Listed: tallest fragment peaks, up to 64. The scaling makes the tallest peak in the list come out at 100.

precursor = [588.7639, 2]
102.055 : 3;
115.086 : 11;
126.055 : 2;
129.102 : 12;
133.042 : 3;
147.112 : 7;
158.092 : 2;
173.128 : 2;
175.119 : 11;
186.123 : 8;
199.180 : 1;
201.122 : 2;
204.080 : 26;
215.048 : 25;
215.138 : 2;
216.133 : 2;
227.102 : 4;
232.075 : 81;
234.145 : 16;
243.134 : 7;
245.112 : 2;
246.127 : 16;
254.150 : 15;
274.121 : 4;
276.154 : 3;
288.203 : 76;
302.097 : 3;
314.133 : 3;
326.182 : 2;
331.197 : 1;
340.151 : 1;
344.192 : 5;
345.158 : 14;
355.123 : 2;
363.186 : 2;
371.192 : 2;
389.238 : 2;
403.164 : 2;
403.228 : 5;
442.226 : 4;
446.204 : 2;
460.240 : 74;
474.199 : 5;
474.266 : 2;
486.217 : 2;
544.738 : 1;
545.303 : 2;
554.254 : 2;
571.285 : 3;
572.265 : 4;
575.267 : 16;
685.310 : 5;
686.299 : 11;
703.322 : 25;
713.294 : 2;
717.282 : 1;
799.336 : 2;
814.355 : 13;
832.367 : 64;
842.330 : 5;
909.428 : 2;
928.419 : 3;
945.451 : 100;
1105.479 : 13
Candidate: (pyro)-QHQPQDPSEK
Estimated probability: 0.85
Alternatives: none of these, probability 0.15
Mods: cyclisation to pyroglutamate on the N-terminus | Molecular formula: C49H73N15O19 | Calculated mass: 1175.5207 Da | Intensity explained: 35% | Backbone bonds with an ion: 7 of 9 | From protein: Torf14 protein (torf14, D5GW39) | Position in protein: 158-167
Fragment matches: Imm-E (102.055); y1-H2O (129.102); y1 (147.112); b2-NH3 (232.075); y2 (276.154); internal PSE (314.133); y3 (363.186); y4-H2O (442.226); y4 (460.240); y5 (575.267); y6-H2O (685.310); y6-NH3 (686.299); y6 (703.322); b6 (717.282); b7 (814.355); y8 (928.419)

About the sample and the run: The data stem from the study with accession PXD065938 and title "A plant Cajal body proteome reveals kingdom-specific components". The sample was sourced from Nicotiana benthamiana. Sample conditions: material: leaf nuclear fractions and isolated Cajal bodies; extract: fluorescence-activated sorted nuclei and particles, crosslink reversed; method: label-free, Orbitrap Exploris 480, top20 HCD; pooled peak list. The peptides result from digestion with trypsin. Processing: isotope clusters collapsed and converted to charge 1; other peaks left as measured.